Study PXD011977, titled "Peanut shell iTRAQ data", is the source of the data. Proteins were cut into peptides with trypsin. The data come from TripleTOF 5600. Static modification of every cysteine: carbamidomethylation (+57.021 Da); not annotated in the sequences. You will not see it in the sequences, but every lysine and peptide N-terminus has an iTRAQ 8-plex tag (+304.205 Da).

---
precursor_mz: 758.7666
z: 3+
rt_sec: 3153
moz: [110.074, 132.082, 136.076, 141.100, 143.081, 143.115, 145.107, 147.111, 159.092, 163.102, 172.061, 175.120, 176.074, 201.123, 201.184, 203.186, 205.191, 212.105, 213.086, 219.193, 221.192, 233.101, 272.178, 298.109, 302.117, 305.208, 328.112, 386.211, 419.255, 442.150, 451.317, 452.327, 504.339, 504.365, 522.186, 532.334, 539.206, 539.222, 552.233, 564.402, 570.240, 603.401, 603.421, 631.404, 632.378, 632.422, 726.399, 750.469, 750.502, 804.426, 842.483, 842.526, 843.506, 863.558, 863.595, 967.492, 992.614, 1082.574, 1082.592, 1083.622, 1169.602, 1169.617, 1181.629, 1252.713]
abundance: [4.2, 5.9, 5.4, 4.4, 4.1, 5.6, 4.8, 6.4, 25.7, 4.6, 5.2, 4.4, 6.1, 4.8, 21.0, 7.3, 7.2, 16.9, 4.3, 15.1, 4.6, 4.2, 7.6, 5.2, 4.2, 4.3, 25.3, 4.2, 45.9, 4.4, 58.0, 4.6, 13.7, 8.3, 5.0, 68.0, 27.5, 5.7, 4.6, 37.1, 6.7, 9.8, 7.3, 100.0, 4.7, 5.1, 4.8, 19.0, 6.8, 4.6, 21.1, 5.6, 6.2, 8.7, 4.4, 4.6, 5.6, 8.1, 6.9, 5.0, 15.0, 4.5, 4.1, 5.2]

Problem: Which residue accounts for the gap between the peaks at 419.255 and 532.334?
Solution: The gap equals 113.079 and corresponds to leucine or isoleucine (L/I), which has a residue mass of 113.084.

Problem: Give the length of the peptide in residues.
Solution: The peptide is 14 residues long.

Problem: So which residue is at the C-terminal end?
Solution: K = lysine.

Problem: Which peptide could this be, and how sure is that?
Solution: NLVPNPDDLELWLK (confident)

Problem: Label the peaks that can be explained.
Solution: 159.092 imm(W), 213.086 int PD, 328.112 int PDD, 419.255 b(1), 451.317 y(1), 504.339 a(2), 532.334 b(2), 539.206 int PNPDD, 564.402 y(2), 570.240 int PDDLE, 603.421 a(3), 631.404 b(3), 750.469 y(3), 863.558 y(4), 992.614 y(5), 1169.617 b(8)

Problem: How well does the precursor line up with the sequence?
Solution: Error in ppm: -4.4 (calculated m/z 758.7700).

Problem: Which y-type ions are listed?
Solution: y1, y2, y3, y4 and y5.

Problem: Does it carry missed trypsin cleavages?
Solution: None.